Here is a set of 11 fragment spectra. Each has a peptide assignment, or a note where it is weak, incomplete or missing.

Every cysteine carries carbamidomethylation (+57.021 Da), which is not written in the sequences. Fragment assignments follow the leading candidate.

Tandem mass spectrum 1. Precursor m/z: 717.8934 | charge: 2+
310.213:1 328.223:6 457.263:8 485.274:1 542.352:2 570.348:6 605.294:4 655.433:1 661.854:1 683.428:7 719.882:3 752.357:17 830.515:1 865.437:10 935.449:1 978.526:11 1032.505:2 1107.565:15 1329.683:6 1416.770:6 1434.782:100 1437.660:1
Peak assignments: y5 605.294 | y6 +F 752.357 | y7 +I 865.437 | y8 +L 978.526 | y9 +E 1107.565 | b2 +LK[+86.0368] 328.223 | b3 +E 457.263 | b4 +L 570.348 | b5 +I 683.428 | b6 +F 830.515 | b2-18 310.213 | a4 542.352 | a5 655.433 | parent 1434.782
Proposed peptide: LK[+86.0368]ELIFEETAR
Confidence: 0.90

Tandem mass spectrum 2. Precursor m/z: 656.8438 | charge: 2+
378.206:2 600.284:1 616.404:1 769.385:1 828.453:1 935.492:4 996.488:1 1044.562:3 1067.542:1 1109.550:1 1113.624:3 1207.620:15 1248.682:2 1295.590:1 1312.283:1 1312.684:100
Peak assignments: y6 616.404 | y9 +DM[+15.9949]G 935.492 | b2 +YK[+86.0368] 378.206 | b8 996.488 | b9 +L 1109.550 | parent 1312.684
Proposed peptide: YK[+86.0368]DM[+15.9949]GTVVLGK
Confidence: 0.35

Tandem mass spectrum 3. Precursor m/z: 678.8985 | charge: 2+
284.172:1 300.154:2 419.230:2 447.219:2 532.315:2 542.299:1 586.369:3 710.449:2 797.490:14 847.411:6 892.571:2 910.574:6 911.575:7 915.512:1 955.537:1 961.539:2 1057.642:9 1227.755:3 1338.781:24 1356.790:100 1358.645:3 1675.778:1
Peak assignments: y2 +HK 284.172 | y5 +K[+86.0368]VI 710.449 | y6 +S 797.490 | y7 +L 910.574 | y8 +F 1057.642 | y10 +GL 1227.755 | b3 +EGL 300.154 | b4 +F 447.219 | y7-18 892.571 | b5-18 542.299 | a4 419.230 | parent 1356.790
Proposed peptide: EGLFLSK[+86.0368]VIHK
Confidence: 0.85

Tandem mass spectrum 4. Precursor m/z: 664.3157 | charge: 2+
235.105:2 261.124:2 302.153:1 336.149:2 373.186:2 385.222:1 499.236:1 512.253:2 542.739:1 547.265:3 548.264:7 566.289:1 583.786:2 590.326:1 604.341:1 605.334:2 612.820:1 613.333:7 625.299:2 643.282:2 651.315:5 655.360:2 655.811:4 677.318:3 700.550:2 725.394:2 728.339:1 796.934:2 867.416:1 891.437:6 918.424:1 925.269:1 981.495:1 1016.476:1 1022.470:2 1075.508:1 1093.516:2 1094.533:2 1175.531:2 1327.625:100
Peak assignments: y5 548.264 | y6 +E 677.318 | y7 +K[+86.0368] 891.437 | y8 +M 1022.470 | y9 +A 1093.516 | y9^2 547.265 | b2 +YA 235.105 | b5 +AMK[+86.0368] 651.315 | y9-18 1075.508 | parent-17^2 655.811
Proposed peptide: YAAMK[+86.0368]EGSQEK
Confidence: 0.90

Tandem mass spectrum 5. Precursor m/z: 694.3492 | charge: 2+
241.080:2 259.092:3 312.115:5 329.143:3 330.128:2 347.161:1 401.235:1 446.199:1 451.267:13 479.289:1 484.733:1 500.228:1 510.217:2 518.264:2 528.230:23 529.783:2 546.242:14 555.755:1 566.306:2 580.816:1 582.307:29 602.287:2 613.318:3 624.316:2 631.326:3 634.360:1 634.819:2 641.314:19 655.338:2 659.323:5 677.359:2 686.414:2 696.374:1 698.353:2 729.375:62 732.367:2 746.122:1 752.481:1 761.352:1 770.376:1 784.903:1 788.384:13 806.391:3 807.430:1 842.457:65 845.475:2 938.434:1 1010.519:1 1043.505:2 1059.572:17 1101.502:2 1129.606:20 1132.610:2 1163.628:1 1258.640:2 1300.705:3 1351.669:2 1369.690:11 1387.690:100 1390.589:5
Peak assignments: no ion series assigned
Proposed peptide: none found

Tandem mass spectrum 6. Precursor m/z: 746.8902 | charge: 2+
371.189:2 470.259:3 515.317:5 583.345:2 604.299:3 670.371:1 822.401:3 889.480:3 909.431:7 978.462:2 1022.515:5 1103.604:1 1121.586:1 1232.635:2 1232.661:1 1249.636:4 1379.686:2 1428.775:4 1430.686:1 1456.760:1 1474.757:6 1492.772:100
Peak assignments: y5 515.317 | y8 +CTL 889.480 | y9 +K[+86.0368] 1103.604 | y10 +E 1232.661 | y11 +M[+15.9949] 1379.686 | b4 604.299 | b7 +CTL 978.462 | parent 1492.772
Proposed peptide: IM[+15.9949]EK[+86.0368]CTLPLTGK
Confidence: 0.40

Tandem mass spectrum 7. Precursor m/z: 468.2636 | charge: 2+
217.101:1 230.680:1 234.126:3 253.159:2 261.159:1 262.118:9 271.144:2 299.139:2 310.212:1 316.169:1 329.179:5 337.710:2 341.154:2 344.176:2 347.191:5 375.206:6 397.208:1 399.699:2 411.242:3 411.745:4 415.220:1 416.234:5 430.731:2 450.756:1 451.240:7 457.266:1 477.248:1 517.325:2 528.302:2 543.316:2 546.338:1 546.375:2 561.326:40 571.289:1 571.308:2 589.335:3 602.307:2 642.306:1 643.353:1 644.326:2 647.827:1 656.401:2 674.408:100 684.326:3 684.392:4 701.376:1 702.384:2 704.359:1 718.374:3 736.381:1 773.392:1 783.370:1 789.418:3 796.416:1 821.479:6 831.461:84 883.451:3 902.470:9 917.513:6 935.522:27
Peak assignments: y3 +EAK 347.191 | y4 +K[+86.0368] 561.326 | y5 +L 674.408 | y5^2 337.710 | y6 +F 821.479 | y6^2 411.242 | b2 +NF 262.118 | b3 +L 375.206 | b4 +K[+86.0368] 589.335 | b5 +E 718.374 | b6 +A 789.418 | y3-18 329.179 | y4-18 543.316 | y5-18 656.401 | a2 234.126 | parent 935.522 | internal FL 261.159 | internal K[+86.0368]EA-18 397.208 | internal K[+86.0368]EA 415.220 | internal LK[+86.0368]E 457.266 | internal LK[+86.0368]EA 528.302
Proposed peptide: NFLK[+86.0368]EAK
Confidence: 0.90

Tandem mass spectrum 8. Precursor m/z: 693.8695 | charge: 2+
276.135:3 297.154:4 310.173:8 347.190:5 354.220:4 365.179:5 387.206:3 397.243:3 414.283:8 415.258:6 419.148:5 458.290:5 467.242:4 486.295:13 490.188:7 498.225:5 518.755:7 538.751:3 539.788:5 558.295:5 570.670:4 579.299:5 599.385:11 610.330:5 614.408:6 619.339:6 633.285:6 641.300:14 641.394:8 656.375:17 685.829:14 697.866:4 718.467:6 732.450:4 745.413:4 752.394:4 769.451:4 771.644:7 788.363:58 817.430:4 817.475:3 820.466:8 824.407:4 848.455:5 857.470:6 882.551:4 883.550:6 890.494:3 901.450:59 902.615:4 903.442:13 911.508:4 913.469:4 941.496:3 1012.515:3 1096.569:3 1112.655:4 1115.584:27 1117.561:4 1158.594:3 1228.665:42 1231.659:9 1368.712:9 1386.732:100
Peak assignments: y2 +YK 310.173 | y5 +EMA 641.300 | y6 +F 788.363 | y7 +L 901.450 | y8 +K[+86.0368] 1115.584 | y8^2 558.295 | y9 +L 1228.665 | b4 486.295 | b5 +L 599.385 | b7-18 857.470 | parent 1386.732 | internal SLK[+86.0368]-18 397.243 | internal SLK[+86.0368] 415.258
Proposed peptide: ASLK[+86.0368]LFEMAYK
Confidence: 0.90

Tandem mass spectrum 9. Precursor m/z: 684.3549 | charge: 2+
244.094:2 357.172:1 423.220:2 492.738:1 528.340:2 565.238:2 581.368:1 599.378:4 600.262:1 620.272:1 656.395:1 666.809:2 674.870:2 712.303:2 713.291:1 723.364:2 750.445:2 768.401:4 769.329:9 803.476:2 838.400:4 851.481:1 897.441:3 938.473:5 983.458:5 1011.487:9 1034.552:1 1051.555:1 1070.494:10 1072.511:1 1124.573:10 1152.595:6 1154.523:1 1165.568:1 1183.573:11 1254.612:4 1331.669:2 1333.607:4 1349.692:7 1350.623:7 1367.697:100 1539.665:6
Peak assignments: y4 565.238 | y5 +F 712.303 | y6 +G 769.329 | y7 +K[+86.0368] 983.458 | y8 +S 1070.494 | y9 +L 1183.573 | y10 +A 1254.612 | b5 599.378 | b6 +G 656.395 | y9-18 1165.568 | b5-18 581.368 | parent 1367.697
Proposed peptide: LALSK[+86.0368]GFETCR
Confidence: 0.90

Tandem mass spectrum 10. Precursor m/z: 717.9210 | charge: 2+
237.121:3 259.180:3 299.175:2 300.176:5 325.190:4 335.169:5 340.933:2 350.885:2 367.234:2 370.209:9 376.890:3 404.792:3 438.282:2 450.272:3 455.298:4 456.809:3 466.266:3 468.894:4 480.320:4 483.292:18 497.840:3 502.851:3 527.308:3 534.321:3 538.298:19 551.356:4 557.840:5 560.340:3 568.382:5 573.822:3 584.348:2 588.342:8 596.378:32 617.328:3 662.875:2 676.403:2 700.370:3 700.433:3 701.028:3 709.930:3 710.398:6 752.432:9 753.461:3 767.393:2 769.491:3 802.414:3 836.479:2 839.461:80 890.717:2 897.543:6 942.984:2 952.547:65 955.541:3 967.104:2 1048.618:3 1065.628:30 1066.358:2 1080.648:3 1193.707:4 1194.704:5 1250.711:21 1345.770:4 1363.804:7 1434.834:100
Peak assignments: y4 538.298 | y5 +K[+86.0368] 752.432 | y6 +S 839.461 | y7 +I 952.547 | y8 +L 1065.628 | y10 +GQ 1250.711 | y11 +L 1363.804 | b4 370.209 | b5 +L 483.292 | b6 +I 596.378 | b8 +SK[+86.0368] 897.543 | y9-18^2 588.342 | b5-17 466.266 | a5 455.298 | a6 568.382 | parent 1434.834
Proposed peptide: ALGQLISK[+86.0368]YSLR
Confidence: 0.90

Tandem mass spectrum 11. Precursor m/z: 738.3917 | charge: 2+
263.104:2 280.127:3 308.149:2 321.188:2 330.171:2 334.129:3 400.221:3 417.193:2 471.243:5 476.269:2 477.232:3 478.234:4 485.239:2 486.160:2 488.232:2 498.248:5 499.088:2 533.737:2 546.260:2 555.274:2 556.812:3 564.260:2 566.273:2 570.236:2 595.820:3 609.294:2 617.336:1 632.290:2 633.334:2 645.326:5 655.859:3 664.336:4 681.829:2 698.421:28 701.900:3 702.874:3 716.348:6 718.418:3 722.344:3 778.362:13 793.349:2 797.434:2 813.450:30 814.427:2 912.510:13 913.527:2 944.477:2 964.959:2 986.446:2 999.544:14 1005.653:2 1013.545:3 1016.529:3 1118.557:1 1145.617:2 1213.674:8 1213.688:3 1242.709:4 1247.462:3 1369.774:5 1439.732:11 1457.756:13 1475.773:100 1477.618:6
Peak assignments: y6 698.421 | y7 +D 813.450 | y8 +V 912.510 | y9 +S 999.544 | y10 +K[+86.0368] 1213.674 | b2 +FD 263.104 | b3 +K[+86.0368] 477.232 | b4 +S 564.260 | b6 +VD 778.362 | y11-18^2 655.859 | b4-18 546.260 | b5-18 645.326 | b8-18 986.446 | parent 1475.773
Proposed peptide: FDK[+86.0368]SVDPEIIAR
Confidence: 0.40

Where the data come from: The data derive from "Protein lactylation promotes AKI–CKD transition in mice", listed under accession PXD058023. Sample organism: Mus musculus. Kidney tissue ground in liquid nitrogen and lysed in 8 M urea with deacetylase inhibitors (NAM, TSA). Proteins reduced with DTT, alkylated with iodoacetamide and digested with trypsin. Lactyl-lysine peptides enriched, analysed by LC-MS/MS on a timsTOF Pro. Digestion: trypsin. MS/MS acquired on timsTOF Pro. Note that fragments of known charge are reported as if singly charged.